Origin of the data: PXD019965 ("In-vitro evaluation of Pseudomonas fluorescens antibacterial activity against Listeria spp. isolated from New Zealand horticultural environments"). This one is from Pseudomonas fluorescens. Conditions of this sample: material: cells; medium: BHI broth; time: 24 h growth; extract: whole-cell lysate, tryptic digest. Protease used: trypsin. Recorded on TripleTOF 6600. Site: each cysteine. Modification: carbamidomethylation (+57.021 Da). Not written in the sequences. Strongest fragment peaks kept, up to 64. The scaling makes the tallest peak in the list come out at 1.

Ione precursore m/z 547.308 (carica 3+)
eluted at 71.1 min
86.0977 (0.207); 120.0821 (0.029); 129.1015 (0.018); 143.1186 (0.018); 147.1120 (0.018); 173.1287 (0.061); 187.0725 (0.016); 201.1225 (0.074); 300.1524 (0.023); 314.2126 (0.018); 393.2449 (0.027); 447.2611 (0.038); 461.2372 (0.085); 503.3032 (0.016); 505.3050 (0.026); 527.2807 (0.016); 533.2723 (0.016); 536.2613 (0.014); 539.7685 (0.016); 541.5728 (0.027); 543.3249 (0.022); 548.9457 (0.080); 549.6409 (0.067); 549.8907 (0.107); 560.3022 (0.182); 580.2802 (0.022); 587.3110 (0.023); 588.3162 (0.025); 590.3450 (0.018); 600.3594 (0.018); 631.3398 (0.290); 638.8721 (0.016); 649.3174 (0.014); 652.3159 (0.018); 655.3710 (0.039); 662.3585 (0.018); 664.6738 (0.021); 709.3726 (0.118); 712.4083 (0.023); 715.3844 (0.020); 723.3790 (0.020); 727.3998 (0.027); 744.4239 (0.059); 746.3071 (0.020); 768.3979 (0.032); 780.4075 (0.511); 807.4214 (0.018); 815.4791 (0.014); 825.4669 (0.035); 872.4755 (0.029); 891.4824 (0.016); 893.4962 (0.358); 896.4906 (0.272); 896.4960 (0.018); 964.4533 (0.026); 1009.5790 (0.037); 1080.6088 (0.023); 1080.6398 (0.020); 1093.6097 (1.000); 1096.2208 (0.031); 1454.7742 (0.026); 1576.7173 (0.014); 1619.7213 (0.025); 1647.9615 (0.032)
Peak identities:
immonium L/I 86.0977
y1-H2O 129.1015
y1 147.1120
b2 187.0725
b3 300.1524
y5 461.2372
y6 560.3022
b12²⁺ 590.3450
y7 631.3398
y8-NH3 727.3998
y8 744.4239
b8 825.4669
y10 872.4755
b9 896.4960
b10 1009.5790
b11 1080.6088
Sequence: DALRAQLGALAVGGAEK
P(correct): 0.99
Calculated mass: 1638.9053 Da
Explained intensity: 24%
Backbone bonds with an ion: 9 of 16
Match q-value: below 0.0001
Neutral mass: 1638.902 Da
Order not fixed by the main ion series: D1-A2, R4-L7, G13-E16